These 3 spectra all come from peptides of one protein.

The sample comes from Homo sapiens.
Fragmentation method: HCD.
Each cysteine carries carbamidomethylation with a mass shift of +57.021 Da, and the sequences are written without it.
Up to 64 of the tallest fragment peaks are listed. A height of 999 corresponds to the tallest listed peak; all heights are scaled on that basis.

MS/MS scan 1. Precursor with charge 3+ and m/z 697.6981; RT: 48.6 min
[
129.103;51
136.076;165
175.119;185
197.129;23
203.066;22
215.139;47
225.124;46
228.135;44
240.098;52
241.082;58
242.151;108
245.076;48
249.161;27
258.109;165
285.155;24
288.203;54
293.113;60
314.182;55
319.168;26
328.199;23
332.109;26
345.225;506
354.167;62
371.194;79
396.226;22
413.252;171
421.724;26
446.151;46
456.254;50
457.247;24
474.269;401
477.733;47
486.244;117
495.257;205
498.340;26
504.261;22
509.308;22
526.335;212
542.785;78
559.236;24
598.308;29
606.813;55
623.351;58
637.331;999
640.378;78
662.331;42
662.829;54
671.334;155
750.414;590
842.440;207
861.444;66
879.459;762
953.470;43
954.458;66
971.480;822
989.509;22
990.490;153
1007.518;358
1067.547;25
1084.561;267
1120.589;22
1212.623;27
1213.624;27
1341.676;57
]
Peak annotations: y1 +R at 175.12 | y2 +L at 288.20 | y3 +G at 345.23 | y4 +E at 474.27 | y5 +Y at 637.33 | y5++ at 319.17 | y6 +L at 750.41 | y7 +E at 879.46 | y8 +Q at 1007.52 | y8++ at 504.26 | b3 +KGQ at 314.18 | b4 +V at 413.25 | b5 +L at 526.34 | b6 +N at 640.38 | b8 +SD at 842.44 | b8++ at 421.72 | b9 +E at 971.48 | b9++ at 486.24 | b10 +L at 1084.56 | b10++ at 542.79 | b11 +Q at 1212.62 | b11++ at 606.81 | b12 +E at 1341.68 | b12++ at 671.33 | y3-NH3 at 328.20 | y4-H2O at 456.25 | y7-H2O at 861.44 | y8-H2O at 989.51 | y8-NH3 at 990.49 | y8-H2O++ at 495.26 | b4-NH3 at 396.23 | b5-NH3 at 509.31 | b6-NH3 at 623.35 | b9-NH3 at 954.46 | b9-NH3++ at 477.73 | b10-NH3 at 1067.55 | b12-H2O++ at 662.33 | b12-NH3++ at 662.83 | a5 at 498.34 | int(SD) at 203.07 | int(QV) at 228.14 | int(QE-H2O) at 240.10 | int(LQ) at 242.15 | int(DE) at 245.08 | int(QE) at 258.11 | int(GQV) at 285.16 | int(YE) at 293.11 | int(SDE) at 332.11 | int(ELQ) at 371.19 | int(NSDE) at 446.15 | immonium Y at 136.08 | b11 iso1 at 1213.62
Candidates:
1. KGQVLNSDELQELYEGLR [near certain]

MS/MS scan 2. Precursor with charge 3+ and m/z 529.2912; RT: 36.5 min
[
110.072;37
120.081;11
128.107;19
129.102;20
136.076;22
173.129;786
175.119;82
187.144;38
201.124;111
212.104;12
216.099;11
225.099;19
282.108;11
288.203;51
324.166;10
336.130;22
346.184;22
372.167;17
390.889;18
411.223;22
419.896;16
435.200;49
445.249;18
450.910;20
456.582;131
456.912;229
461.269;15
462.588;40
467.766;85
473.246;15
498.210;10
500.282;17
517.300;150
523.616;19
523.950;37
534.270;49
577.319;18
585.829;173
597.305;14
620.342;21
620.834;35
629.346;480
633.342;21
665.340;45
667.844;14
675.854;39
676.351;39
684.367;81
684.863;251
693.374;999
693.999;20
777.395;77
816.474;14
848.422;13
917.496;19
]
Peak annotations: y1 +R at 175.12 | y3 +GN at 346.18 | y4 +V at 445.25 | y6 +GY at 665.34 | y7++ +R at 411.22 | y8++ +I at 467.77 | y9++ +V at 517.30 | y10++ +H at 585.83 | y11++ +S at 629.35 | y12++ +Q at 693.37 | y12+++ at 462.59 | y13+++ +I at 500.28 | b2 +SI at 201.12 | b8++ at 461.27 | y8-NH3 at 917.50 | y10-NH3++ at 577.32 | y11-H2O++ at 620.34 | y12-H2O++ at 684.37 | y12-NH3++ at 684.86 | a2 at 173.13 | parent-NH3+++ at 523.62 | int(QS) at 216.10 | int(SH) at 225.10 | int(SHV) at 324.17 | immonium H at 110.07 | immonium Y at 136.08
Candidates:
1. SIQSHVIRGYVGNR [near certain]

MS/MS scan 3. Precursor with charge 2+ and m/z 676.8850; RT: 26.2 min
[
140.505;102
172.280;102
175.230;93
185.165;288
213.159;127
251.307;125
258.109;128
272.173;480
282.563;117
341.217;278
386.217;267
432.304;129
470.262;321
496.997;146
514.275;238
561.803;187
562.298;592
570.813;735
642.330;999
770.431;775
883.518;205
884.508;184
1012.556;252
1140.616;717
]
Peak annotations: y2 +PR at 272.17 | y3 +N at 386.22 | y4 +Q at 514.28 | y5 +Q at 642.33 | y6 +K at 770.43 | y7 +L at 883.52 | y8 +E at 1012.56 | y9 +Q at 1140.62 | y9++ at 570.81 | b2 +IV at 213.16 | b3 +Q at 341.22 | b4 +E at 470.26 | y9-H2O++ at 561.80 | y9-NH3++ at 562.30 | a2 at 185.17 | int(QE) at 258.11
Candidates:
1. IVQELKQQNPR [near certain]

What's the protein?
Pyridoxal kinase (PDXK, O00764).

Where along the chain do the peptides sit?
SIQSHVIRGYVGNR (9-22), KGQVLNSDELQELYEGLR (53-70), IVQELKQQNPR (97-107).

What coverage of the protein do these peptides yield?
The peptides cover 43 of the 312 residues, i.e. 14%.